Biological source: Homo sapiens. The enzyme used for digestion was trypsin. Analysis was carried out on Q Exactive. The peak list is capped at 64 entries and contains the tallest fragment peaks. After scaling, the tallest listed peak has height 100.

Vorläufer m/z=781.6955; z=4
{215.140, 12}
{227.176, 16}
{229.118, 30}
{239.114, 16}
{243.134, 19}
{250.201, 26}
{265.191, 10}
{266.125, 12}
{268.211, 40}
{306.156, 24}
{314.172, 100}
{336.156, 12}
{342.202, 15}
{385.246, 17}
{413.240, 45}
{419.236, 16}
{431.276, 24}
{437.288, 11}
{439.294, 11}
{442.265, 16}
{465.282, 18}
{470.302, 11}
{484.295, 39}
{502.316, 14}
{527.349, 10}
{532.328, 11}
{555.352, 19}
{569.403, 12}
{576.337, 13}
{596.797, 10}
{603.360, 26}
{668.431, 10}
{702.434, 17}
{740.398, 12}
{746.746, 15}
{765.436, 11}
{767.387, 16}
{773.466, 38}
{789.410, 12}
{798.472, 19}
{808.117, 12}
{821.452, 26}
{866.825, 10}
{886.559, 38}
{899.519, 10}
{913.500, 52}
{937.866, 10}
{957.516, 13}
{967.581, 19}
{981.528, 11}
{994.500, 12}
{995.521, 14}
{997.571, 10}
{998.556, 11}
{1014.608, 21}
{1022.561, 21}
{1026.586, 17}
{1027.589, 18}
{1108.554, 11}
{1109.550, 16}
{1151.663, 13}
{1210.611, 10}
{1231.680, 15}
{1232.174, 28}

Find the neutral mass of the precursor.
Taking the proton mass 1.00728 off the m/z and then multiplying by 4 gives 3122.753 Da.

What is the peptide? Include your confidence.
ALEVIK(+8)PAHILQEK(+8)EEQHQLAVTAYLK(+8)
Posterior probability: 99%

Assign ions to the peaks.
268.211 y2 +LK(+8), 431.276 y3 +Y, 502.316 y4 +A, 603.360 y5 +T, 702.434 y6 +V, 773.466 y7 +A, 886.559 y8 +L, 1014.608 y9 +Q, 1151.663 y10 +H, 576.337 y10^2+, 1022.561 y17^2+, 1231.680 y21^2+, 821.452 y21^3+, 866.825 y22^3+ +K(+8), 314.172 b3 +ALE, 413.240 b4 +V, 967.581 b9, 484.295 b9^2+, 746.746 b19^3+, 808.117 b21^3+ +LA, 250.201 y2-H2O, 997.571 y9-NH3, 532.328 b10-NH3^2+, 385.246 a4, 215.140 int(LE-CO), 227.176 int(IL), 229.118 int(EV), 243.134 int(LE), 266.125 int(QH), 306.156 int(PAH), 336.156 int(TAY), 342.202 int(LEV), 442.265 int(K(+8)PAH), 1232.174 y21^2+ isotope

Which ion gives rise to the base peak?
It is b3 at m/z 314.172: the first 3 residues (ALE), charge 1+.

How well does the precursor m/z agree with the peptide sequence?
Error -0.8 ppm vs. calculated m/z 781.6961.

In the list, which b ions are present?
b3, b4, b9, b19 and b21.